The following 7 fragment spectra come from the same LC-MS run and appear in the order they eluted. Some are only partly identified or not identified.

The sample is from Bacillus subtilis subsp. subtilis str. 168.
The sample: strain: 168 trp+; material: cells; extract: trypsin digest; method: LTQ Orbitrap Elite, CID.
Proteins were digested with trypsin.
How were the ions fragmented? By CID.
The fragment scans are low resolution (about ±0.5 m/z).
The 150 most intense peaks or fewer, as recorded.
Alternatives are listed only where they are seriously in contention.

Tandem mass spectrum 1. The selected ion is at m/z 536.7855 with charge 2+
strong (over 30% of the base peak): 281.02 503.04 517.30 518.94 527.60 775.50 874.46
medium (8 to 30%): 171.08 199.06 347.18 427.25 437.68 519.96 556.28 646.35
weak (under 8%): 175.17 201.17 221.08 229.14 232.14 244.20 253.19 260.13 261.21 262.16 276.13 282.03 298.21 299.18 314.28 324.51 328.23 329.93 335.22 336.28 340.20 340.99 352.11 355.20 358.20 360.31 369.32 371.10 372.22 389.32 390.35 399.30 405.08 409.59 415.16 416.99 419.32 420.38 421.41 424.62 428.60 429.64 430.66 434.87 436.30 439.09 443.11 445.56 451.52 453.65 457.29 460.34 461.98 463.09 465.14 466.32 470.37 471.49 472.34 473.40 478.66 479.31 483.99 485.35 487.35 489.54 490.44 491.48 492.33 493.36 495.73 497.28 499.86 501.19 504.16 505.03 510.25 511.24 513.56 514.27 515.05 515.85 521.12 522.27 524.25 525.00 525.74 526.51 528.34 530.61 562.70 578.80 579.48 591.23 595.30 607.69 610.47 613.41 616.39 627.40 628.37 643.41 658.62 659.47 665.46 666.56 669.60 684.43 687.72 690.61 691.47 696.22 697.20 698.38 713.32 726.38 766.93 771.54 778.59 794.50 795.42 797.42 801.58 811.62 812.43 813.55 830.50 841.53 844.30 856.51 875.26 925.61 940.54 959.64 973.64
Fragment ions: 232.14 = y2+ +GR | 347.18 = y3+ +N[Deamidated] | 460.34 = y4+ +I | 517.30 = y5+ +G | 646.35 = y6+ +E | 775.50 = y7+ +E | 874.46 = y8+ +V | 437.68 = y8++ | 199.06 = b2+ +VV | 298.21 = b3+ +V | 427.25 = b4+ +E | 556.28 = b5+ +E | 613.41 = b6+ +G | 726.38 = b7+ +I | 841.53 = b8+ +N[Deamidated] | 628.37 = y6-H2O+ | 171.08 = a2+ | 399.30 = a4+ | 527.60 = precursor-H2O++
Assignment: VVVEEGIN[Deamidated]GR - 0.99
Precursor mass error: +0.4 ppm
Bonds covered: 7 of 9

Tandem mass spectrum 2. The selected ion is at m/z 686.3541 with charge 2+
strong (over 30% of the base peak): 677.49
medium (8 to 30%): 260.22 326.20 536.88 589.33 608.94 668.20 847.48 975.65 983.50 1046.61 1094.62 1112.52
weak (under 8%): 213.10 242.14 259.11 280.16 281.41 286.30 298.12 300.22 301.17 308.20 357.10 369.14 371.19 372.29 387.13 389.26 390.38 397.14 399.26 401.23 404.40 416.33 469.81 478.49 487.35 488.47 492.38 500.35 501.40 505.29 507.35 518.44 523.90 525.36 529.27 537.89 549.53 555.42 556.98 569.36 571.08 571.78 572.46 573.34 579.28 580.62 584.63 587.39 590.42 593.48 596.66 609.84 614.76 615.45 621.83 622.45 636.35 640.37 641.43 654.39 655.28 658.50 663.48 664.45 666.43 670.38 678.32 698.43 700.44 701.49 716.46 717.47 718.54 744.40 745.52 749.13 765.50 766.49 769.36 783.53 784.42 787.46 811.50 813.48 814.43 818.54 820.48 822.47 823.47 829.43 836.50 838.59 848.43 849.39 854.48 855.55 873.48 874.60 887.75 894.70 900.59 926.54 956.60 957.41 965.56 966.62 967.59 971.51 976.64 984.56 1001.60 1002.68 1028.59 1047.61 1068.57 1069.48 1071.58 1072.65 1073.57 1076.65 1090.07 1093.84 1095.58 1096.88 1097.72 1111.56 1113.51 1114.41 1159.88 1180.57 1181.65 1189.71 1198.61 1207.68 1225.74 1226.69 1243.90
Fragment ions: 260.22 = y2+ +LK | 389.26 = y3+ +E | 518.44 = y4+ +E | 589.33 = y5+ +A | 718.54 = y6+ +E | 847.48 = y7+ +E | 975.65 = y8+ +K | 1046.61 = y9+ +A | 523.90 = y9++ | 608.94 = y11++ +GI | 213.10 = b2+ +[Delta:H(2)C(2)]-EG | 326.20 = b3+ +I | 654.39 = b6+ +AKE | 783.53 = b7+ +E | 854.48 = b8+ +A | 983.50 = b9+ +E | 1112.52 = b10+ +E | 1225.74 = b11+ +L | 371.19 = y3-H2O+ | 829.43 = y7-H2O+ | 636.35 = b6-H2O+ | 765.50 = b7-H2O+ | 836.50 = b8-H2O+ | 965.56 = b9-H2O+ | 1094.62 = b10-H2O+ | 1207.68 = b11-H2O+ | 298.12 = a3+ | 677.49 = precursor-H2O++ | 590.42 = y5+ isotope | 655.28 = b6+ isotope | 766.49 = b7-H2O+ isotope | 784.42 = b7+ isotope | 848.43 = y7+ isotope | 855.55 = b8+ isotope | 976.64 = y8+ isotope | 984.56 = b9+ isotope | 1047.61 = y9+ isotope | 1113.51 = b10+ isotope | 1226.69 = b11+ isotope
Assignment: [Delta:H(2)C(2)]-EGIAKEEAEELK - 0.90
Precursor mass error: +0.5 ppm
Bonds covered: 11 of 11

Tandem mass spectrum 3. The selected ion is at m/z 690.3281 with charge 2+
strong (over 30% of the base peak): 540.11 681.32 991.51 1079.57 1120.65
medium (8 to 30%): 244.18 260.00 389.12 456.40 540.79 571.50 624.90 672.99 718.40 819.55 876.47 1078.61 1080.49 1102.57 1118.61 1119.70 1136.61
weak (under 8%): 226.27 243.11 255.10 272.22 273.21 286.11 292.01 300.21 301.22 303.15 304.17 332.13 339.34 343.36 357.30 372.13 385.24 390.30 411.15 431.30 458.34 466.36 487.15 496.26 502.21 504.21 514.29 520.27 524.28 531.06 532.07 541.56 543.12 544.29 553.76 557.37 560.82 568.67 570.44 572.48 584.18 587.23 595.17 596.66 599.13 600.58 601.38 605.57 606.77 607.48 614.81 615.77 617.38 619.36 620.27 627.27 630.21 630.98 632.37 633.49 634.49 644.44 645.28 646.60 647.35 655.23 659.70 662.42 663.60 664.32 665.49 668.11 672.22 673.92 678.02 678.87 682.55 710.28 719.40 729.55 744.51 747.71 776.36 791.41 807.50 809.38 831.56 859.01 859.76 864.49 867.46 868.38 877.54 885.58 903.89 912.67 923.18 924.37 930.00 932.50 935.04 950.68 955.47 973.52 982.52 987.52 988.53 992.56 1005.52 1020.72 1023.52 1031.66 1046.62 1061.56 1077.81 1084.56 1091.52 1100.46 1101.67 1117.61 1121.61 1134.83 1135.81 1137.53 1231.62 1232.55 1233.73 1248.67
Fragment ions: 244.18 = y2+ +PK | 357.30 = y3+ +L | 456.40 = y4+ +V | 571.50 = y5+ +D | 718.40 = y6+ +F | 819.55 = y7+ +T | 876.47 = y8+ +G | 991.51 = y9+ +N[Deamidated] | 1120.65 = y10+ +E | 560.82 = y10++ | 1248.67 = y11+ +Q | 624.90 = y11++ | 260.00 = b2+ +MQ | 389.12 = b3+ +E | 504.21 = b4+ +N[Deamidated] | 662.42 = b6+ +GT | 809.38 = b7+ +F | 924.37 = b8+ +D | 1023.52 = b9+ +V | 1136.61 = b10+ +L | 973.52 = y9-H2O+ | 1102.57 = y10-H2O+ | 1231.62 = y11-NH3+ | 243.11 = b2-NH3+ | 487.15 = b4-NH3+ | 544.29 = b5-NH3+ | 791.41 = b7-H2O+ | 1005.52 = b9-H2O+ | 1118.61 = b10-H2O+ | 681.32 = precursor-H2O++ | 390.30 = b3+ isotope | 572.48 = y5+ isotope | 719.40 = y6+ isotope | 877.54 = y8+ isotope | 992.56 = y9+ isotope | 1121.61 = y10+ isotope | 1137.53 = b10+ isotope | 1232.55 = y11-NH3+ isotope
Assignment: MQEN[Deamidated]GTFDVLPK - 0.99
Precursor mass error: -1.6 ppm
Bonds covered: 10 of 11

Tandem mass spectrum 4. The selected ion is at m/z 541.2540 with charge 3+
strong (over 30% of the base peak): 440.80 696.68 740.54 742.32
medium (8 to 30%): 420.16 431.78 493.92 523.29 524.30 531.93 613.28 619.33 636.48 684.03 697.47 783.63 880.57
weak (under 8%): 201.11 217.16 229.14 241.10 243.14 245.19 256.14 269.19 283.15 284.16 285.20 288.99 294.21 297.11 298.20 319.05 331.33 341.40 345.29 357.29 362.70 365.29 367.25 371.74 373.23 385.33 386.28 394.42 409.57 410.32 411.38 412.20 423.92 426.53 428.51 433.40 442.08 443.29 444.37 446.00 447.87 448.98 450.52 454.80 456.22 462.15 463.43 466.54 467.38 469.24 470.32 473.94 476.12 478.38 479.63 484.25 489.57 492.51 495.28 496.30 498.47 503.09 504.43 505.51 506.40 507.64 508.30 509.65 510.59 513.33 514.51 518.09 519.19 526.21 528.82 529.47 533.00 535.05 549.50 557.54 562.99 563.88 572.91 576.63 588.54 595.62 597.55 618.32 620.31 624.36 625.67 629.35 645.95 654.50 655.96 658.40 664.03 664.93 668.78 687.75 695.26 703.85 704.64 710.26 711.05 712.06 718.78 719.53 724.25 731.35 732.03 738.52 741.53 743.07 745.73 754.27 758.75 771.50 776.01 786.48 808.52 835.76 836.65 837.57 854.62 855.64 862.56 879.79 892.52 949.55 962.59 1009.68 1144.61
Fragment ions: 294.21 = y2+ +FK | 365.29 = y3+ +A | 478.38 = y4+ +L | 549.50 = y5+ +A | 636.48 = y6+ +S | 783.63 = y7+ +F | 880.57 = y8+ +P | 440.80 = y8++ | 484.25 = b4+ | 613.28 = b5+ +E | 742.32 = b6+ +E | 420.16 = b7++ +P | 493.92 = b8++ +F | 629.35 = b11++ +SAL | 431.78 = y8-H2O++
Assignment: [Carbamidomethyl]-HSSDEEPFSALAFK - 0.65 or H[Carbamidomethyl]SSDEEPFSALAFK - 0.05 or something unlisted - 0.30
Too few site-determining ions to place the modification firmly.

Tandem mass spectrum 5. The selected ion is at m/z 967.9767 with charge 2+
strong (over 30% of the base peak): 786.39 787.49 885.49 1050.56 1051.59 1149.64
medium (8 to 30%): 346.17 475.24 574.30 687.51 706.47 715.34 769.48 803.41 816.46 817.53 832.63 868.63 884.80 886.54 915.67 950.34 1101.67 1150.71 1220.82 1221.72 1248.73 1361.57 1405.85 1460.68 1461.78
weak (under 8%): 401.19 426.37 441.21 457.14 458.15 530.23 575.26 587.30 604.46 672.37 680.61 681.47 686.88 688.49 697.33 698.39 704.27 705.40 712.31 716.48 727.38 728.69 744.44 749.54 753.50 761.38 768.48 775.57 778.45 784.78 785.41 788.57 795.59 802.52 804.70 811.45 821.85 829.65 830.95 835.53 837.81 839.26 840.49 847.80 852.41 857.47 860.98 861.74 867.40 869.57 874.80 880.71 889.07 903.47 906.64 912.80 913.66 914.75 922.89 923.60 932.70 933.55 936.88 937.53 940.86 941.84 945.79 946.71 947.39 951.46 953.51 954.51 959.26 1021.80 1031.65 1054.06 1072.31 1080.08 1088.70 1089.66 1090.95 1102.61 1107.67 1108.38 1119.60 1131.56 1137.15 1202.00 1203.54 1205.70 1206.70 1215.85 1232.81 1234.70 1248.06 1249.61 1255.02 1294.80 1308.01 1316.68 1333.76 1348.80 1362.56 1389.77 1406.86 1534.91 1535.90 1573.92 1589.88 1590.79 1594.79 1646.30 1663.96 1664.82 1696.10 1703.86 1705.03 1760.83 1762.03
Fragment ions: 346.17 = y3+ +GNR | 475.24 = y4+ +E | 574.30 = y5+ +V | 687.51 = y6+ +I | 816.46 = y7+ +E | 1050.56 = y9+ +SF | 1149.64 = y10+ +V | 1220.82 = y11+ +A | 1348.80 = y12+ +Q | 1405.85 = y13+ +G | 832.63 = y15++ +EE | 401.19 = b3+ +[Carbamidomethyl]-TLE | 530.23 = b4+ +E | 587.30 = b5+ +G | 715.34 = b6+ +Q | 786.39 = b7+ +A | 885.49 = b8+ +V | 1119.60 = b10+ +SF | 1248.73 = b11+ +E | 1361.57 = b12+ +I | 1460.68 = b13+ +V | 1589.88 = b14+ +E | 1760.83 = b16+ +GN | 697.33 = b6-H2O+ | 769.48 = b7-NH3+ | 867.40 = b8-H2O+ | 954.51 = b9-H2O+ | 1101.67 = b10-H2O+ | 575.26 = y5+ isotope | 688.49 = y6+ isotope | 716.48 = b6+ isotope | 787.49 = b7+ isotope | 817.53 = y7+ isotope | 886.54 = b8+ isotope | 1051.59 = y9+ isotope | 1150.71 = y10+ isotope | 1221.72 = y11+ isotope | 1249.61 = b11+ isotope | 1362.56 = b12+ isotope | 1406.86 = y13+ isotope | 1461.78 = b13+ isotope | 1590.79 = b14+ isotope | 1762.03 = b16+ isotope
Assignment: [Carbamidomethyl]-TLEEGQAVSFEIVEGNR - 0.75 or something unlisted - 0.25

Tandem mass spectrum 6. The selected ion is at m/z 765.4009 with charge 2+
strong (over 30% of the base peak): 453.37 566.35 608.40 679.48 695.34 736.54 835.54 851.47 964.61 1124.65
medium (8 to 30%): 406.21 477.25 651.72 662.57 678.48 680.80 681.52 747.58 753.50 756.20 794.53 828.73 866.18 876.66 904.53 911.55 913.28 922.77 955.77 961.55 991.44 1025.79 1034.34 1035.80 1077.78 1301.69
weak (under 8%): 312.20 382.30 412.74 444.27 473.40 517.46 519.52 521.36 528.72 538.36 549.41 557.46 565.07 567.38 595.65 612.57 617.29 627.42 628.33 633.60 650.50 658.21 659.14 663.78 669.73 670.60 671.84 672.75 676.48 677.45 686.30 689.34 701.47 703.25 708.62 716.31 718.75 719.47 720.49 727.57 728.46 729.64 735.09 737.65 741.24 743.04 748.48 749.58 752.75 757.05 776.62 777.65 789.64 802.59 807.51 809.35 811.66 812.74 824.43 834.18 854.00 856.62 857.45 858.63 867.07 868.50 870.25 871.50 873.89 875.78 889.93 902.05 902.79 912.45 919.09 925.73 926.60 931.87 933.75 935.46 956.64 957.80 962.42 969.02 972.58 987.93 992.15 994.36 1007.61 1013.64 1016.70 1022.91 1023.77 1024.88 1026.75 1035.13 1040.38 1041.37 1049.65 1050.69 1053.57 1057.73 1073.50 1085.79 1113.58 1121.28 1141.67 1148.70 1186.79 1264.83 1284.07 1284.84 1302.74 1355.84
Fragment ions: none
Assignment: not identified

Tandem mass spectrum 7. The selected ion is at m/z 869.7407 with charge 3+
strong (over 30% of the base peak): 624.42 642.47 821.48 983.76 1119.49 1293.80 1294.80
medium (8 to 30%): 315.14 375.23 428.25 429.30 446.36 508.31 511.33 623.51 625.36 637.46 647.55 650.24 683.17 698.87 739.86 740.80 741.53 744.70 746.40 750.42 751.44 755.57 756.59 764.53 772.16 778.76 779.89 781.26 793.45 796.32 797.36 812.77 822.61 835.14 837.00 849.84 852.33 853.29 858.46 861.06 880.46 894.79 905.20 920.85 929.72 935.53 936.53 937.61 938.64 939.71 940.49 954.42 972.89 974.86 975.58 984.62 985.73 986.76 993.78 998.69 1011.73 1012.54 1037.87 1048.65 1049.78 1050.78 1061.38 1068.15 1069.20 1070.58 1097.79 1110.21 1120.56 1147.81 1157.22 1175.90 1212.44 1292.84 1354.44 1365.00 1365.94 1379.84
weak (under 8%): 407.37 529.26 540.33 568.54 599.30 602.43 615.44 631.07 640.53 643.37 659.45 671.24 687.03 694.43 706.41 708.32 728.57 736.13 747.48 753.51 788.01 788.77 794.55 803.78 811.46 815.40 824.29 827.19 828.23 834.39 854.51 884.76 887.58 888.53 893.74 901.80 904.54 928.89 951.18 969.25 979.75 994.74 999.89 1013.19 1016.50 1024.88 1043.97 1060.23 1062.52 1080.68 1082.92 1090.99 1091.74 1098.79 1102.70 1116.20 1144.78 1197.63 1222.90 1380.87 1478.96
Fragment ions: 508.31 = y4+ | 637.46 = y5+ +E | 750.42 = y6+ +L | 821.48 = y7+ +A | 935.53 = y8+ +N | 1048.65 = y9+ +L | 1119.49 = y10+ +A | 861.06 = y16++ | 904.54 = y17++ +S | 983.76 = y19++ +SA | 315.14 = b3+ +[Carbamidomethyl]-GAE | 428.25 = b4+ +I | 529.26 = b5+ +T | 642.47 = b6+ +I | 887.58 = b9+ +SAS | 837.00 = b17++ | 929.72 = b19++ +NA | 1050.78 = b21++ +LE | 511.33 = b5-H2O+ | 624.42 = b6-H2O+ | 625.36 = b6-H2O+ isotope | 643.37 = b6+ isotope | 751.44 = y6+ isotope | 822.61 = y7+ isotope | 1049.78 = y9+ isotope | 1120.56 = y10+ isotope
Assignment: [Carbamidomethyl]-GAEITISASGADENDALNALEETMK - 0.65 or something unlisted - 0.35